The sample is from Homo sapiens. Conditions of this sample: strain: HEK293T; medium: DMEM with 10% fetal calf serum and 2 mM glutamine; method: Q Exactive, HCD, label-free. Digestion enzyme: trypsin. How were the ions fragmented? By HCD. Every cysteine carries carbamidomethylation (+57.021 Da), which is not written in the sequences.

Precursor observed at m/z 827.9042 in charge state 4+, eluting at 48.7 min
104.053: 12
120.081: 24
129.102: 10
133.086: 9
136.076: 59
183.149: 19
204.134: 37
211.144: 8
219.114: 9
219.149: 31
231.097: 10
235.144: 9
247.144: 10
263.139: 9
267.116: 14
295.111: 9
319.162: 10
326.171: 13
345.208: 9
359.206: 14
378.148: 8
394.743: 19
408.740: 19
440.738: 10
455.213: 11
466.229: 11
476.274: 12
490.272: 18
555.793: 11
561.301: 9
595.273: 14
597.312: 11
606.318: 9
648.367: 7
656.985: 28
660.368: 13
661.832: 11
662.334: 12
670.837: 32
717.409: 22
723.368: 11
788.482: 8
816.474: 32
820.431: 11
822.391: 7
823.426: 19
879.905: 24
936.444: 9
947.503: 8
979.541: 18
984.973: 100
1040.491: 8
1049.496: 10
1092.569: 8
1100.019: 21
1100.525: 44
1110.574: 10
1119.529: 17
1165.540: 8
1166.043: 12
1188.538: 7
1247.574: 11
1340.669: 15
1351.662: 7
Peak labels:
y2+: 204.134
y3+: 319.162
y4+: 466.229
y5+: 595.273
y6+: 723.368
y9+: 1092.569
y11+: 1351.662
y13++: 822.391
y14++: 879.905
y15++: 936.444
y16++: 984.973
y16+++: 656.985
y17++: 1049.496
y18++: 1100.019
y19++: 1165.540
b6+: 717.409
b6++: 359.206
b7+: 816.474
b7++: 408.740
b8+: 979.541
b8++: 490.272
b9+: 1110.574
b9++: 555.793
b10++: 606.318
b11+: 1340.669
b11++: 670.837
y1-H2O+: 129.102
y17-H2O++: 1040.491
b10-H2O++: 597.312
b11-H2O++: 661.832
a7+: 788.482
int(PI-CO): 183.149
int(PI): 211.144
int(TE): 231.097
int(VY-CO): 235.144
int(VY): 263.139
int(YM-CO): 267.116
int(YM): 295.111
int(PID): 326.171
int(EPID): 455.213
immonium M: 104.053
immonium F: 120.081
immonium Y: 136.076
b11-H2O++ isotope: 662.334
y18++ isotope: 1100.525
y19++ isotope: 1166.043
Suggested sequence: KRGFEVVYMTEPIDEYCVQQLKEFDGK
Conf.: 0.99
Chemical formula: C148H226N36O46S2 | Calculated mass: 3307.5893 Da | Share of listed intensity explained: 79% | Bond coverage: 16 of 26 | Measured neutral mass: 3307.588 Da | Order not shown by the fragments: K1-V6, E15-Y16, C17-V18, Q19-L21, G26-K27